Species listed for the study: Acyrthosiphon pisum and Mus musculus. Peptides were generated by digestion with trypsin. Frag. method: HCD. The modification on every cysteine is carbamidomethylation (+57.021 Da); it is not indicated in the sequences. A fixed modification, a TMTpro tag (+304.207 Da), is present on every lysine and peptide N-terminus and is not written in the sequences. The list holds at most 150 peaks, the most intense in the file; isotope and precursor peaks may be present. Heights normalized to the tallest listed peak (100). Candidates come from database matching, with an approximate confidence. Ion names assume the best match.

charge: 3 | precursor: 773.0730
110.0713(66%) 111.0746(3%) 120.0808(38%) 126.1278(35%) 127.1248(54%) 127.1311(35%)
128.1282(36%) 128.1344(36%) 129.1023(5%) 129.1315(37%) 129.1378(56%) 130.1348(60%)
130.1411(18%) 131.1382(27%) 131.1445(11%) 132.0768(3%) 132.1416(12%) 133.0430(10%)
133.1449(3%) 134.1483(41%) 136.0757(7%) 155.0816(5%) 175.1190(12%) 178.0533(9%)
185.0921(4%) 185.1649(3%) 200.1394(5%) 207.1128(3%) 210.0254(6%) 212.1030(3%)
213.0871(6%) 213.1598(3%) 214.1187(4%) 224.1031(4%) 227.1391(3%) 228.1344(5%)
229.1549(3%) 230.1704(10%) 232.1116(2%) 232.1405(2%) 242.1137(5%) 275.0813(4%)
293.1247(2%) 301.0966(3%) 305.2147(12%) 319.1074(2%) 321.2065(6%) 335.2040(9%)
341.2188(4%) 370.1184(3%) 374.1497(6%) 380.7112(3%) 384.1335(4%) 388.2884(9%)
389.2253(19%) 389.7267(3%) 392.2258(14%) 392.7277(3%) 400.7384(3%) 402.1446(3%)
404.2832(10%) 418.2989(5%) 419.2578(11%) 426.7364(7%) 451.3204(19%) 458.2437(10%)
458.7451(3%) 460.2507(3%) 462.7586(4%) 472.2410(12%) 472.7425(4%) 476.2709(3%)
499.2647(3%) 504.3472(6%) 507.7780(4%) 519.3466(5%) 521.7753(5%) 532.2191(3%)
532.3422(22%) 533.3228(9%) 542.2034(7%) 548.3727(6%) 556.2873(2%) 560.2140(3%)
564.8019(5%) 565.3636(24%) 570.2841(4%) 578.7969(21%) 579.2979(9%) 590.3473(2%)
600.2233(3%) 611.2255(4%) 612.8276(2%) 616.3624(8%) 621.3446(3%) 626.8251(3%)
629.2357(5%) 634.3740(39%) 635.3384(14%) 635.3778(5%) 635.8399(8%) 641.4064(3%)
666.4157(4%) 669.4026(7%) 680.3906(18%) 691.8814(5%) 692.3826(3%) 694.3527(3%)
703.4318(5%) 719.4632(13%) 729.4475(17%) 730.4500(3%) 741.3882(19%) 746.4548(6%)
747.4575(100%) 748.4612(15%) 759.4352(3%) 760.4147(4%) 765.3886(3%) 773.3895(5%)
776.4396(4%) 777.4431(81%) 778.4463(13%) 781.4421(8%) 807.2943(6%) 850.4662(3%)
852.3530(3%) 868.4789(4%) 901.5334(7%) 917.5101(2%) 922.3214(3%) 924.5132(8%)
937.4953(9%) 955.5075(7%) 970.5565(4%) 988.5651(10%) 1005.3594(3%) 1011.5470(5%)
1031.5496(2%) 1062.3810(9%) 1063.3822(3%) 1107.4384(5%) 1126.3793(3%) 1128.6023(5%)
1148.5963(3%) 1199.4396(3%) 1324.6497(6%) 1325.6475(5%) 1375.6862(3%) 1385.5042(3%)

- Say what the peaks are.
  - y1, 451.3204
- y2, 565.3636
- y3, 680.3906
- y4, 777.4431
- y4^2, 389.2253
- y5, 924.5132
- y5^2, 462.7586
- y6, 1011.5470
- b1, 404.2832
- b2, 533.3228
- b3, 634.3740
- b4, 747.4575
- b6, 901.5334
- b7, 988.5651
- b8, 1148.5963
- y4-H2O, 759.4352
- y4-NH3, 760.4147
- y4-NH3^2, 380.7112
- b3-H2O, 616.3624
- b4-H2O, 729.4475
- b7-H2O, 970.5565
- b11-H2O, 1375.6862
- a4, 719.4632
- internal-PG, 155.0816
- internal-PD-CO, 185.0921
- internal-PD, 213.0871
- internal-PGS-H2O, 224.1031
- internal-PGS, 242.1137
- internal-CGT-H2O, 301.0966
- internal-CGT, 319.1074
- internal-PGSC, 402.1446
- internal-PGSCGT, 560.2140
- Imm-F, 120.0808
- Imm-C(cam), 133.0430
- cleaved tag, 305.2147
- tag reporter, 126.1278
- tag reporter, 127.1248
- tag reporter, 127.1311
- tag reporter, 128.1282
- tag reporter, 128.1344
- tag reporter, 129.1315
- tag reporter, 129.1378
- tag reporter, 130.1348
- tag reporter, 130.1411
- tag reporter, 131.1382
- tag reporter, 131.1445
- tag reporter, 132.1416
- tag reporter, 133.1449
- tag reporter, 134.1483
- y4^2 M+1, 389.7267
- b3 M+1, 635.3778
- b4-H2O M+1, 730.4500
- b4 M+1, 748.4612
- y4 M+1, 778.4463

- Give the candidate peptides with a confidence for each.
  VETLPGSCGTSFPDNK (high)

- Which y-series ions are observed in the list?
  y1, y2, y3, y4, y5 and y6.

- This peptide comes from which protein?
  F-box only protein 6 (Fbxo6, Q9QZN4, Mus musculus), residues 104 to 119.